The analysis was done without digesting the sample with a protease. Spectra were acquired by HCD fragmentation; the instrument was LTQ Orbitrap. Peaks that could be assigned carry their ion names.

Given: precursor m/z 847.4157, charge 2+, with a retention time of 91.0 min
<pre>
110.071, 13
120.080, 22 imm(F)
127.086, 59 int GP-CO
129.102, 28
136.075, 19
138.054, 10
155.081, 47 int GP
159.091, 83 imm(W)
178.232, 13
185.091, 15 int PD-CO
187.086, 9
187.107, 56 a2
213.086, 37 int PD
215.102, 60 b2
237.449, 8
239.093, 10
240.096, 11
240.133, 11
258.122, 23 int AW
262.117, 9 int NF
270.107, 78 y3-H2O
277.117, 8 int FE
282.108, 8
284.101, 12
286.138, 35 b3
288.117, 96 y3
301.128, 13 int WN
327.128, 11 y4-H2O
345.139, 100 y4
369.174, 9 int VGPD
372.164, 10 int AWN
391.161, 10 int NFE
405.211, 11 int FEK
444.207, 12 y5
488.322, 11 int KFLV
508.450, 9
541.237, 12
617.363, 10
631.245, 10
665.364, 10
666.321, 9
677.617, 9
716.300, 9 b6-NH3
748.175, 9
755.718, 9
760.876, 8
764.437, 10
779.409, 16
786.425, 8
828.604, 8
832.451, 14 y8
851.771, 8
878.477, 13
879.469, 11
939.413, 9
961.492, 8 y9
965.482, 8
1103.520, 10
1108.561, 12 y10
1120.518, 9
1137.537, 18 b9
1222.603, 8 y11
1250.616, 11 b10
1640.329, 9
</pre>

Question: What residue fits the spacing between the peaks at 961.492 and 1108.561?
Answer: The two peaks differ by 147.069; this matches phenylalanine (F), residue mass 147.068.

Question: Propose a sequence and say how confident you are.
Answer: DVAWNFEKFLVGPDG
Confidence: almost certain
Lower-ranked matches: nothing close

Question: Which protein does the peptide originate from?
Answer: Glutathione peroxidase 1 (GPX1, P07203), residues 159 to 173.

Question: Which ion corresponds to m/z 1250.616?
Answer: The signal at m/z 1250.616 corresponds to b10, namely the first 10 residues (DVAWNFEKFL), charge 1+.